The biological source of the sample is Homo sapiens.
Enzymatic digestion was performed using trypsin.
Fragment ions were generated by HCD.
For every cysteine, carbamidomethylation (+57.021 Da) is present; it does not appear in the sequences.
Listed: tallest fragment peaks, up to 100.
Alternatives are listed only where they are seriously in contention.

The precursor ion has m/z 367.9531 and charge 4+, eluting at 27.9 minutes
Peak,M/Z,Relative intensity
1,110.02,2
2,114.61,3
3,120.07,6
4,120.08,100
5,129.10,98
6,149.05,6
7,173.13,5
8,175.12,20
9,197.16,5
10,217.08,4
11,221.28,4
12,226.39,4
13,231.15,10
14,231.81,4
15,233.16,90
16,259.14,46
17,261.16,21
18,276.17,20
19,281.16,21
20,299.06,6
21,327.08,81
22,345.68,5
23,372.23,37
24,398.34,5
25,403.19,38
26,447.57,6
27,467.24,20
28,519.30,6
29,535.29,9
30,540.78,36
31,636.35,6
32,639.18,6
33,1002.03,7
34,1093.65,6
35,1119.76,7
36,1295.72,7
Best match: KFIFKDEERTR (99%)
Mods: none | Formula: C66H105N19O19 | Calculated mass: 1467.7834 Da | Precursor mass error: -0.1 ppm | Backbone bonds with an ion: 8 of 10 | Taxon: Homo sapiens | Residues whose order the peaks leave open: E8-T10
Explained peaks: Imm-F = 120.08, y(1) = 175.12, internal-FI-CO = 233.16, b(2)-NH3 = 259.14, internal-FI = 261.16, b(2) = 276.17, y(4)++ = 281.16, y(5)++ = 345.68, b(3)-NH3 = 372.23, y(6)++ = 403.19, y(10)+++ = 447.57, y(7)++ = 467.24, b(4)-NH3 = 519.30, y(8)++ = 540.78